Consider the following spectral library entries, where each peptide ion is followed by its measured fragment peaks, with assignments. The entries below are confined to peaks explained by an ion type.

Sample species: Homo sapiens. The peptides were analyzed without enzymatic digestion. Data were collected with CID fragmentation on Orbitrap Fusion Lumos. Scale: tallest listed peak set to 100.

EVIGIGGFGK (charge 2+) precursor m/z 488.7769
129.10; 1 [y1-H2O]
201.12; 6 [a2]
229.12; 5 [b2]
324.19; 8 [b3-H2O]
342.20; 2 [b3]
374.72; 19 [y8^2]
381.21; 32 [b4-H2O]
408.22; 3 [y4]
465.25; 100 [y5]
494.30; 20 [b5-H2O]
512.31; 3 [b5]
551.32; 4 [b6-H2O]
578.33; 4 [y6]
748.44; 13 [y8]
Confidence in the match: 0.99